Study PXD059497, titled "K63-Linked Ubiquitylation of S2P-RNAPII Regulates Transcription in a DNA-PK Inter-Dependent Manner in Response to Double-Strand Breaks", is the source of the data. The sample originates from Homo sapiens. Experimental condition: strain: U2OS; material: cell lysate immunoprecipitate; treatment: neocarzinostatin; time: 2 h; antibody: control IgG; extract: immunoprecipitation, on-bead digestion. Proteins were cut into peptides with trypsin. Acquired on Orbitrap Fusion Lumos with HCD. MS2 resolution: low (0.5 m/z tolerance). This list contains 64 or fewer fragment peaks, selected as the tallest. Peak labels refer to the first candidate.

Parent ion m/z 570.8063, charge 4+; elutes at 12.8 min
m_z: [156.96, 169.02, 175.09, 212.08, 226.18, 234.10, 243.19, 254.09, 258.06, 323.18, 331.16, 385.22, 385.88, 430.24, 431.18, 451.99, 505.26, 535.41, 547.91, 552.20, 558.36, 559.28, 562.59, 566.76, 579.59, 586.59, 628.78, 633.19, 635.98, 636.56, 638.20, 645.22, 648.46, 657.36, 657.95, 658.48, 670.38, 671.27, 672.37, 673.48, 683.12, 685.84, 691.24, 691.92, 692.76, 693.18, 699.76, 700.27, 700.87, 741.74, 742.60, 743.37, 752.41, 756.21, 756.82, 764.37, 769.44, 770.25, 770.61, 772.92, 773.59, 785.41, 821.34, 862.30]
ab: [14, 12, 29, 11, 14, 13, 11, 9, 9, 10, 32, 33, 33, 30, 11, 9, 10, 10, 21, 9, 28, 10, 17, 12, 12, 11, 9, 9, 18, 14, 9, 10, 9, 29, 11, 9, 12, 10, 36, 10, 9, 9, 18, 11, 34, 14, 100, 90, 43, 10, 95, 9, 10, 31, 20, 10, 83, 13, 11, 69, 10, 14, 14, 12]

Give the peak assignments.
175.09 y1 +R; 331.16 y3 +GV; 430.24 y4 +V; 558.36 y5 +K; 672.37 y6 +N; 769.44 y7 +P; 385.22 y7++; 254.09 b2 +RP; 785.41 b7; 635.98 b11++; 699.76 b13++ +AG; 756.21 b14++ +I; 752.41 y7-NH3; 552.20 b5-NH3; 226.18 a2; 670.38 b6 or y13++; 431.18 y4 isotope; 559.28 y5 isotope; 673.48 y6 isotope; 770.25 y7 isotope

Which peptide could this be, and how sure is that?
1. RPAEDTDRETVAGIPNKVGVR, 0.99

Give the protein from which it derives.
AT-rich interactive domain-containing protein 2 (ARID2, Q68CP9), residues 1517 to 1537.

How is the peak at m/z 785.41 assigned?
At m/z 785.41 the ion is b7, which denotes the first 7 residues (RPAEDTD), charge 1+.

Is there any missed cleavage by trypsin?
2, on the C-terminal side of R8 and K17.

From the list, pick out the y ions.
y1, y3, y4, y5, y6 and y7.